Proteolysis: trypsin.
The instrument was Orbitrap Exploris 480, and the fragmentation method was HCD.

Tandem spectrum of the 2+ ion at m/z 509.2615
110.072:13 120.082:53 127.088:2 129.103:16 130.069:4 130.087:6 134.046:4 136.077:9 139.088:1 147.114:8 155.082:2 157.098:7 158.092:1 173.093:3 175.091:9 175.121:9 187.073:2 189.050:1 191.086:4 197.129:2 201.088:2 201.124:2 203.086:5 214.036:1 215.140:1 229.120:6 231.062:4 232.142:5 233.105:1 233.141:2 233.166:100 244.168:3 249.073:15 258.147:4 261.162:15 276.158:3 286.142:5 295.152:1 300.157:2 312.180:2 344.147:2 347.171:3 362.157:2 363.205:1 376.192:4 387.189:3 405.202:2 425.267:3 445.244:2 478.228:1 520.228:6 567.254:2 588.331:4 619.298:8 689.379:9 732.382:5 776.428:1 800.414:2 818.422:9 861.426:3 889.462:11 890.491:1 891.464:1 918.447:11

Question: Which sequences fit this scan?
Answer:
1) VGEIVDEEK | 99%

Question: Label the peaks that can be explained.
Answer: 129.10 a2, 918.45 y8, 619.30 y5, 147.11 y1, 157.10 b2, 520.23 y4, 130.09 y1-17, 286.14 b3, 732.38 y6, 258.15 a3, 387.19 y3-18, 276.16 y2, 861.43 y7, 405.20 y3, 139.09 b2-18

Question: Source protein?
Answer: Cytochrome b5 (100134922, Q1HQ61), residues 75 to 83.

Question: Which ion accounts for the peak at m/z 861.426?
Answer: m/z: 861.426 | Ion: y7 | Description: the last 7 residues (EIVDEEK), charge 1+

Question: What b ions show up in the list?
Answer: b2 and b3.

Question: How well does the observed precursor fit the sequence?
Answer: Error in ppm: +5.7 (calculated m/z 509.2586).